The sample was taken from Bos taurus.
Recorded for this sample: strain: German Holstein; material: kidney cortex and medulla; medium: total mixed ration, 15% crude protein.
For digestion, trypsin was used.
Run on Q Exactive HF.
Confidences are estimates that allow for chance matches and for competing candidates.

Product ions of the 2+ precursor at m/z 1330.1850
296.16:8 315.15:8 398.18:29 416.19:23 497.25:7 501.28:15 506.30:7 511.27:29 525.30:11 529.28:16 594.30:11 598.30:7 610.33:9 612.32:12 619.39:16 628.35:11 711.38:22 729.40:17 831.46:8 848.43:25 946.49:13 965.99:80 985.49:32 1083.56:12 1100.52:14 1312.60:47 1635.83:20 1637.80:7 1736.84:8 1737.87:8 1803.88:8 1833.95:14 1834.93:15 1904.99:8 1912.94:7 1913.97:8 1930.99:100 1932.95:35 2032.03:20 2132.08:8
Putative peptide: AGWTIVTPPTPIIPDDHPLWMSSK
Assignment confidence: 0.99
Precursor mass error: +1.4 ppm; Share of listed intensity explained: 76%; Backbone bonds with an ion: 11 of 23; Order not shown by the fragments: A1-W3, P9-T10, P11-I13, P14-D15, P18-K24
Fragment matches: int. TPP (296.16) | b_3 (315.15) | b_4-H2O (398.18) | b_4 (416.19) | a_5 (501.28) | int. PPTPI (506.30) | b_5-H2O (511.27) | b_5 (529.28) | b_6-H2O (610.33) | int. PPTPII (619.39) | b_6 (628.35) | b_7-H2O (711.38) | b_7 (729.40) | y_7 (848.43) | y_17++ (965.99) | y_8 (985.49) | y_9 (1100.52) | y_11 (1312.60) | y_14 (1635.83) | y_16 (1833.95) | y_17-H2O (1912.94) | y_17-NH3 (1913.97) | y_17 (1930.99) | y_18 (2032.03)